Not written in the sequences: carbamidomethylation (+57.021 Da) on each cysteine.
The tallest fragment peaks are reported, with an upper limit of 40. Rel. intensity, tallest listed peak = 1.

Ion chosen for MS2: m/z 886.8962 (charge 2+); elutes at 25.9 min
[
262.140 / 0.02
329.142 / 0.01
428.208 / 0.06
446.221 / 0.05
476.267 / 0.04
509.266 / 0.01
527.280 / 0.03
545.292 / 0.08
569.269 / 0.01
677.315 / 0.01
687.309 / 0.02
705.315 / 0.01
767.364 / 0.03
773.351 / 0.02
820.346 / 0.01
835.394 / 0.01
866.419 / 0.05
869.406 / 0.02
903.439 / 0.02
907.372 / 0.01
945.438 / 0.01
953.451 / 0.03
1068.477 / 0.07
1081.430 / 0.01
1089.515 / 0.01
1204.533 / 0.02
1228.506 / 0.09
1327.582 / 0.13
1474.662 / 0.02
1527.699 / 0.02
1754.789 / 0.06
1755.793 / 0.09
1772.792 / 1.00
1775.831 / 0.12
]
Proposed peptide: SGTTVVCDSGDFATIDK (99%)
Modifications: only the fixed ones
Elemental formula: C73H117N19O30S
Mass error: -8.8 ppm
Matched intensity: 78%
Backbone bonds with an ion: 8 of 16
Protein match: Transaldolase (PDIGIT_LOCUS14027, A0A9W4UTG1)
Position in protein: 11-27
Measured neutral mass: 1771.778 Da
Stretches of unproven order: S1-T3, T4-V5, G10-A13, T14-I15, D16-K17
Ion assignments:
1772.792	precursor+
1327.582	y12+
1228.506	y11+
545.292	b6+
1068.477	y10+
428.208	b5-H2O+
446.221	b5+
866.419	y8+
476.267	y4+
953.451	y9+
527.280	b6-H2O+
1527.699	y14+
262.140	y2+
687.309	b7-H2O+
705.315	b7+
329.142	b4-H2O+
907.372	b9+
820.346	b8+

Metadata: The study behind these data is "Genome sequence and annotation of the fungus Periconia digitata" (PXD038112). The sample comes from Periconia digitata. The sample: strain: Y3 (CNCM I-4278); material: mycelium. Protein cleavage by trypsin. For these measurements the instrument was timsTOF Pro.